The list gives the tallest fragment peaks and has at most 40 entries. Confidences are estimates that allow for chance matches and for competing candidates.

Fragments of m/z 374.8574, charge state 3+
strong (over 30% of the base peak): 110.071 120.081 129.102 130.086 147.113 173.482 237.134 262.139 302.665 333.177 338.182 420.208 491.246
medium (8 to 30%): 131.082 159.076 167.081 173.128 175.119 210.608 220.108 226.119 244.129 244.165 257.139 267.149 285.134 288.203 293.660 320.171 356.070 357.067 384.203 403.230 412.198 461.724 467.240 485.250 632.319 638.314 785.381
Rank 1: TVHFFASADK
Match probability: 99%
Chemical formula: C52H75N13O15
Mass error: -0.2 ppm
Bond coverage: 8 of 9
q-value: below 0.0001
Assigned peaks: 110.071 imm H | 120.081 imm F | 129.102 y1-H2O | 130.086 y1-NH3 | 131.082 int. AS-CO | 147.113 y1 | 159.076 int. AS | 173.128 a2 | 210.608 y4(2+) | 237.134 int. VH | 244.129 y2-H2O | 257.139 int. HF-CO | 262.139 y2 | 285.134 int. HF | 320.171 b3-H2O | 333.177 y3 | 338.182 b3 | 384.203 int. VHF | 420.208 y4 | 461.724 y8(2+) | 467.240 b4-H2O | 485.250 b4 | 491.246 y5 | 632.319 b5 | 638.314 y6 | 785.381 y7

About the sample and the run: The sample was prepared from Chlamydomonas reinhardtii. Conditions of this sample: material: soluble secretome of mating gametes; extract: SDS-PAGE gel slice, tryptic digest. Proteolysis: trypsin. Instrument: Orbitrap Fusion; fragmentation: HCD.